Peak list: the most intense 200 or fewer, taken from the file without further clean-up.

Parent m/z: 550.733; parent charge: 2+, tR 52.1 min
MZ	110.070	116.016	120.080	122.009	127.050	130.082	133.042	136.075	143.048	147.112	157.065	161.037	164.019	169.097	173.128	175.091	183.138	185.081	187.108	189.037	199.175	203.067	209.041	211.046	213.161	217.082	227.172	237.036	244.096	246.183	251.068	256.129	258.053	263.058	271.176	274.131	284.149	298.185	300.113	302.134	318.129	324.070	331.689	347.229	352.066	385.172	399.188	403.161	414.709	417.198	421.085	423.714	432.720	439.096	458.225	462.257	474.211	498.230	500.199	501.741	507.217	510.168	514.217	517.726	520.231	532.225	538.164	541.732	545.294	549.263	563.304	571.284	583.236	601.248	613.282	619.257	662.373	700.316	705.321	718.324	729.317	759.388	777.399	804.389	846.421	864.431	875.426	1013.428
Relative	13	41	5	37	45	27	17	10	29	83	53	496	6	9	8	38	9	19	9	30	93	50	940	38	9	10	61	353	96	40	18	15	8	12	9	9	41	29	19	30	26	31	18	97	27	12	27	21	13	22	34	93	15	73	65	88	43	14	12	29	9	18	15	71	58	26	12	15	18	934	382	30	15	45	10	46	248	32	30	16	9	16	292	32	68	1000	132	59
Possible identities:
#1 SC[+45.9877]SDVTDTVK | 0.99
Mods: methylthio (MMTS) blocking on C2 | Chemical formula: C42H73N11O19S2 | Share of listed intensity explained: 57% | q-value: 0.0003 | Precursor neutral mass: 1099.451 Da | Residues whose order the peaks leave open: none
Ions assigned: 147.11 is y1, 203.07 is int SD, 209.04 is a2, 217.08 is int TD, 237.04 is b2, 246.18 is y2, 302.13 is int SDV, 318.13 is int TDT, 324.07 is b3, 331.69 is y6(2+), 347.23 is y3, 352.07 is int C[+45.9877]SD, 417.20 is int VTDT, 421.09 is b4-H2O, 423.71 is y8-H2O(2+), 432.72 is y8(2+), 439.10 is b4, 462.26 is y4, 507.22 is y9(2+), 510.17 is a5, 538.16 is b5, 541.73 is precursor-H2O(2+), 545.29 is y5-H2O, 563.30 is y5, 662.37 is y6, 759.39 is y7-H2O, 777.40 is y7, 846.42 is y8-H2O, 864.43 is y8, 1013.43 is y9

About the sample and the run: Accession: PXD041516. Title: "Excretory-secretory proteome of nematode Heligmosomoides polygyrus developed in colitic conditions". Sample from Heligmosomoides polygyrus bakeri. Conditions of this sample: material: excretory-secretory products; time: L4 stage (6 days post infection). Protease used: trypsin. Acquisition was done on LTQ Orbitrap Elite.